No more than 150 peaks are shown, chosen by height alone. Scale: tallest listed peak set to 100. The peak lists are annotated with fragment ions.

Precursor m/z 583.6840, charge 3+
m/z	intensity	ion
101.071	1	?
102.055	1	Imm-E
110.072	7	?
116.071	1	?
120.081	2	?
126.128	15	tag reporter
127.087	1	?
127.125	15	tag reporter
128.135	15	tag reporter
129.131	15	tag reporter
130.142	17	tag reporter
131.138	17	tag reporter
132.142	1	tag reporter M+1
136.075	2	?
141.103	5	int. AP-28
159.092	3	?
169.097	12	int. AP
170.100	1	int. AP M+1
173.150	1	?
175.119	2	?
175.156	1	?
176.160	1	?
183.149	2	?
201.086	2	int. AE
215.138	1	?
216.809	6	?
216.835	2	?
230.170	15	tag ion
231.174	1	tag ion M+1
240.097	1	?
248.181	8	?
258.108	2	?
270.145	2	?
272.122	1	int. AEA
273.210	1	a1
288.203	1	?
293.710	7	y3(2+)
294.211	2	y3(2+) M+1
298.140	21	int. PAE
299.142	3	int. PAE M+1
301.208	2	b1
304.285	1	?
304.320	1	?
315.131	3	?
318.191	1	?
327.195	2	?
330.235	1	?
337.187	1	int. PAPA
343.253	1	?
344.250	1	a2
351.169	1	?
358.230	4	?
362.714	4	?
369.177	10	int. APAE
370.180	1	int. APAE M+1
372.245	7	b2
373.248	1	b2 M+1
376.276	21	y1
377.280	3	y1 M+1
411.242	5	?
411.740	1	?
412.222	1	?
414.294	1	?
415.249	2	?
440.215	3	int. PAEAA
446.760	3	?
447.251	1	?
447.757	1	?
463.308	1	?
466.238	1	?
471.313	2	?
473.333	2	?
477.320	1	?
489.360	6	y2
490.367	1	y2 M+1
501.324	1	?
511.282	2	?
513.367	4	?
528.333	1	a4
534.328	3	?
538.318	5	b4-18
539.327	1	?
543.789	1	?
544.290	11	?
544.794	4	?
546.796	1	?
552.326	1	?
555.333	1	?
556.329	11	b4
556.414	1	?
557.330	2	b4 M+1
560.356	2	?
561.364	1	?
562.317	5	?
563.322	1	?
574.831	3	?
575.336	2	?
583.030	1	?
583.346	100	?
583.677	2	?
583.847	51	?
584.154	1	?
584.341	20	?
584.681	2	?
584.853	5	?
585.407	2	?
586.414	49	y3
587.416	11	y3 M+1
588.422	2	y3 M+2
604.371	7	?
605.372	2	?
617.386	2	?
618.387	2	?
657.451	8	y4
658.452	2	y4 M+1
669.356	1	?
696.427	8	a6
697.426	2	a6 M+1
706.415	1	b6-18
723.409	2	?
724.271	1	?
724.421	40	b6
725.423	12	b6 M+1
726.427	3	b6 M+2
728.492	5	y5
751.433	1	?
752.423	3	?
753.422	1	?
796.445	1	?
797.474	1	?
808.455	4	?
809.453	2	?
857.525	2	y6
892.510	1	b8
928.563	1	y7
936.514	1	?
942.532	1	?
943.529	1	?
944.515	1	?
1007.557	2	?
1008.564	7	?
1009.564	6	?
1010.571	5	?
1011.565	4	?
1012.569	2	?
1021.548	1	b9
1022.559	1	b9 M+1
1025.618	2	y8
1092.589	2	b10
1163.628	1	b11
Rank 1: [TMT6plex]-AAPSPAPAEAAPLK[TMT6plex]
Assignment confidence: 99%
Mods: a TMT 6/10/11-plex tag on the N-terminus and a TMT 6/10/11-plex tag on K14
Calculated mass: 1748.0238 Da
Intensity explained: 52%
Backbone bonds with an ion: 11 of 13
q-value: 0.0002
Taxon: Rattus norvegicus
Residues the ladder does not order: P3-S4, P5-A6

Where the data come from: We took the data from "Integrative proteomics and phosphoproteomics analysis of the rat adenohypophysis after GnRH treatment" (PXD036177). Species: Rattus norvegicus. Protease used: trypsin. Mass spectrometer Q Exactive HF, fragmentation HCD.